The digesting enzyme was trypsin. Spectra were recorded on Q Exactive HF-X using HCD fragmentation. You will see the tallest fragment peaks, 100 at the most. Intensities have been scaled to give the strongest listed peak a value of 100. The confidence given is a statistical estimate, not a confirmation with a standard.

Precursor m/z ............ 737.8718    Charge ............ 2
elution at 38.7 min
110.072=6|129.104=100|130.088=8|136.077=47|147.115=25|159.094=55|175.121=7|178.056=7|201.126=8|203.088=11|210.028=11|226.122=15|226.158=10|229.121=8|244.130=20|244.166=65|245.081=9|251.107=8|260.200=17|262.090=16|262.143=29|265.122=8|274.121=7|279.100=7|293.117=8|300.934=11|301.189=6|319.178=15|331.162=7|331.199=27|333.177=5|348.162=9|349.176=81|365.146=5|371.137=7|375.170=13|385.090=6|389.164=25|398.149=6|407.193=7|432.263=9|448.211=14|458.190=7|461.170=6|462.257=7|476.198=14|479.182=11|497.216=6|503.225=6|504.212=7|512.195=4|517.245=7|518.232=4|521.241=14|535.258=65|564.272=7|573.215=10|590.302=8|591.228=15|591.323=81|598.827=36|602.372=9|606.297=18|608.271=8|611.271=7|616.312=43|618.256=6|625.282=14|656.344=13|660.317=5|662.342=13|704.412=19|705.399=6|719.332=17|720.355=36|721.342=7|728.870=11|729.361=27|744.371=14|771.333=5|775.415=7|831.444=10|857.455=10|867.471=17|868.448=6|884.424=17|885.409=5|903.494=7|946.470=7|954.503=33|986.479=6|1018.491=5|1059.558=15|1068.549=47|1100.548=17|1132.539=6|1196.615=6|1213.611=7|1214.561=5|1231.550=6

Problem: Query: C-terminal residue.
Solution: The residue is lysine (K).

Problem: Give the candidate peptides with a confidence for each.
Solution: YDKNSYLPYSPK
How sure: confident

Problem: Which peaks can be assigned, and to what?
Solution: y1-H2O = 129.10 | y5 = 591.32 | y2 = 244.17 | imm(Y) = 136.08 | y9 = 1068.55 | y10++ = 598.83 | y8 = 954.50 | y3 = 331.20 | prec-NH3++ = 729.36 | y1 = 147.12 | y6 = 704.41 | y7 = 867.47 | b7 = 884.42 | b4 = 521.24 | y11++ = 656.34 | prec-H2O++ = 728.87 | y2-H2O = 226.16 | int. PYS = 348.16 | y10-NH3++ = 590.30 | y1-NH3 = 130.09 | a2 = 251.11 | b5 = 608.27 | b3 = 407.19 | b2 = 279.10 | b4-NH3 = 504.21 | b9-NH3++ = 564.27 | b4-H2O = 503.23 | b10 = 1231.55 | y10 = 1196.62 | b6 = 771.33 | b10-NH3 = 1214.56
Looks chimeric with: M[+15.9949]NLNELQPAEGSR, 2+, precursor 737.86. Ions: y1 = 175.12 | b2 = 262.09 | y3 = 319.18 | y6 = 616.31 | y7 = 744.37 | y8 = 857.46 | y10 = 1100.55